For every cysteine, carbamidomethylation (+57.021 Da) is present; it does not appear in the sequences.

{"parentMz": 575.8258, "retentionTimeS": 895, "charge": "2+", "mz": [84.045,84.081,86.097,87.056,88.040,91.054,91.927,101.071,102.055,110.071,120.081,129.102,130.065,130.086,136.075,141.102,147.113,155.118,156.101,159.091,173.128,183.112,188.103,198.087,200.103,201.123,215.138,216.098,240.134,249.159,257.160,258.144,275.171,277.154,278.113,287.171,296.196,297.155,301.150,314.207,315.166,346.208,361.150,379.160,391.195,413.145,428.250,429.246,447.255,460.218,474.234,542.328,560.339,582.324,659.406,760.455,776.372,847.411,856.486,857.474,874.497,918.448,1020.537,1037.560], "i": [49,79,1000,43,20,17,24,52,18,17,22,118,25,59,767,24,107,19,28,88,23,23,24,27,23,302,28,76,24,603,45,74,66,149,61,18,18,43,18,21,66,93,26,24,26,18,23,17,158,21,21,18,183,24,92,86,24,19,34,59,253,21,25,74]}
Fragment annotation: 84.045 imm Q-NH3, 84.081 imm K-NH3, 86.097 imm L/I, 87.056 imm N, 101.071 imm Q, 129.102 y1-H2O, 130.086 y1-NH3, 136.075 imm Y, 147.113 y1, 173.128 TV-CO internal, 183.112 TV-H2O internal, 188.103 NT-CO internal, 198.087 NT-H2O internal, 200.103 AQ internal, 201.123 TV internal, 215.138 LT internal, 216.098 NT internal, 249.159 a2, 257.160 y2-H2O, 258.144 y2-NH3, 275.171 y2, 277.154 b2, 278.113 YN internal, 296.196 TVL-H2O internal, 297.155 NTV-H2O internal, 301.150 TAQ internal, 314.207 TVL internal, 315.166 NTV internal, 346.208 y3, 361.150 YNT-H2O internal, 379.160 YNT internal, 391.195 b3, 428.250 NTVL internal, 429.246 y4-H2O, 447.255 y4, 474.234 b4-H2O, 542.328 y5-H2O, 560.339 y5, 659.406 y6, 760.455 y7, 856.486 y8-H2O, 857.474 y8-NH3, 874.497 y8, 1020.537 y9-NH3, 1037.560 y9
Sequences that fit:
* IYNTVLTAQK	99%
Elemental formula: C52H87N13O16; Calculated monoisotopic mass: 1149.6394 Da; Precursor mass error: -2.0 ppm; Share of listed intensity explained: 92%; Backbone bonds with an ion: 9 of 9; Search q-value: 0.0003

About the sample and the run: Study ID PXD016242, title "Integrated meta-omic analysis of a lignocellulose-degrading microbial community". Sample details: organism: SEM1b microbial consortium (Ruminiclostridium thermocellum, Coprothermobacter proteolyticus, Methanothermobacter thermautotrophicus and others); material: cells from culture; medium: spruce cellulose medium; time: 18 h. The digest was prepared with trypsin. Spectra were acquired by HCD fragmentation; the instrument was Q Exactive.